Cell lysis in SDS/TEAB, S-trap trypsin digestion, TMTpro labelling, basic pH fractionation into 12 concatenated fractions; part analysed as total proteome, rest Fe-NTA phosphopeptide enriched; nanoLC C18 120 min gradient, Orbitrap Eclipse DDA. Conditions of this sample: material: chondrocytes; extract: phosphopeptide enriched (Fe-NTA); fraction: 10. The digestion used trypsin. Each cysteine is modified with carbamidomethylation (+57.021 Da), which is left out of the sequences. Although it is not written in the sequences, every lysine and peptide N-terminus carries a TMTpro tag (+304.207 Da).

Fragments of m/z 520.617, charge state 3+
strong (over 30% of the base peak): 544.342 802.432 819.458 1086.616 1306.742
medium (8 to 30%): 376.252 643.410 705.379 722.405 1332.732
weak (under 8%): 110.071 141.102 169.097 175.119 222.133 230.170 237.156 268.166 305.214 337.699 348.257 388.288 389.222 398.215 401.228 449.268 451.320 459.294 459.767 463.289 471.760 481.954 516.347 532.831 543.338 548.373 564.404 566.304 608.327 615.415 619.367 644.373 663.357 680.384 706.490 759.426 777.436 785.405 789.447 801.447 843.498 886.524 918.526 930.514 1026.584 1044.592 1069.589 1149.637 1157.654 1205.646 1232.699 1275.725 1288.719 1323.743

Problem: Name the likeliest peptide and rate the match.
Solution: APAVPPARPGS[+79.9663]R (confidence 0.99)

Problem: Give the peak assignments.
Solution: int PA-CO at 141.102, int PA at 169.097, y1 at 175.119, int PAV at 268.166, intact tag at 305.214, a1 at 348.257, b1 at 376.252, y4-H3PO4 at 398.215, y9-H3PO4++ at 459.767, a3 at 516.347, b8++ at 532.831, b3 at 544.342, a4 at 615.415, b4 at 643.410, b11-H3PO4++ at 644.373, y7-H3PO4 at 722.405, y8-H3PO4 at 819.458, y9-H3PO4 at 918.526, y11-H3PO4 at 1086.616

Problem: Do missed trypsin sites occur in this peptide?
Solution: None were missed.

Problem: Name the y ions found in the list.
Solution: y1.

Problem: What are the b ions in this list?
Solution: b1, b3, b4 and b8.

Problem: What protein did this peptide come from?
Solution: Dynamin-1 (Dnm1, P39053), residues 785 to 796.